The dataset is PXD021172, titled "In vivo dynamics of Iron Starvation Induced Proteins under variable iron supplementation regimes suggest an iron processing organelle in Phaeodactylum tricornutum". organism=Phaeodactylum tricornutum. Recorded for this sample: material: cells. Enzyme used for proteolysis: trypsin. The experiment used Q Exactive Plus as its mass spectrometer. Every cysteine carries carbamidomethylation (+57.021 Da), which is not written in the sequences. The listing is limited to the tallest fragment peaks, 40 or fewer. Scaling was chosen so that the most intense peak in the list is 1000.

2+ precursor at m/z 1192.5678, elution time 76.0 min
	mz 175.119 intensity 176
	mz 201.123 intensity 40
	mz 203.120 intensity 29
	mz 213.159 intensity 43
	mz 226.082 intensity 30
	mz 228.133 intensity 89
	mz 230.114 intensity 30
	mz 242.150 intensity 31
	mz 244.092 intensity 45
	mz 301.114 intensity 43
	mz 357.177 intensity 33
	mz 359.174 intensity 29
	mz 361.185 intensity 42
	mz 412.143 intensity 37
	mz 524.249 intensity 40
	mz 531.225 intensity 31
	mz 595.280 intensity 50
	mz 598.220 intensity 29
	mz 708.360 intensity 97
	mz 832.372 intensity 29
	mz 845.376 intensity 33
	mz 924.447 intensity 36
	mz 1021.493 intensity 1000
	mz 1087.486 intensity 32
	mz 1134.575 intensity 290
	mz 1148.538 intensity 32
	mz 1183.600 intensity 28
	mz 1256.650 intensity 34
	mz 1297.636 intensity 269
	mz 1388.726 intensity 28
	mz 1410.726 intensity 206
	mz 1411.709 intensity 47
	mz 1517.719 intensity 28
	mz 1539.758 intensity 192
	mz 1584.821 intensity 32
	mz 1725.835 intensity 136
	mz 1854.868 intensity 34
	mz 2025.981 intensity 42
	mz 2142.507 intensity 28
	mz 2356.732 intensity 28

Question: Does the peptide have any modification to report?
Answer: Nope.

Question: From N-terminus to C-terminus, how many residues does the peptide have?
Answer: 20 residues.

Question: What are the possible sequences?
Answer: MVQGDQWELYIPSELAYGER
Estimated probability: 0.99

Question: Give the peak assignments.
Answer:
175.119: y1
203.120: a2
228.133: int. VQ
244.092: int. DQ
301.114: int. QGD
359.174: b3
361.185: y3
524.249: y4
531.225: b5
595.280: y5
708.360: y6
845.376: b7
924.447: y8
1021.493: y9
1087.486: b9
1134.575: y10
1297.636: y11
1410.726: y12
1539.758: y13
1725.835: y14
2025.981: y17

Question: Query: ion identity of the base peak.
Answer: The peak at m/z 1021.493 is assigned to y9, which represents the last 9 residues (PSELAYGER), charge 1+.

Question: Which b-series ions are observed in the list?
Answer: b3, b5, b7 and b9.

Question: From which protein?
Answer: peptidylprolyl isomerase (PTTT1_LOCUS29469, A0A8J9S8U2), residues 88 to 107.

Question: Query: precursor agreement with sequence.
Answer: By calculation the m/z is 1192.5650, which means an error of +2.3 ppm.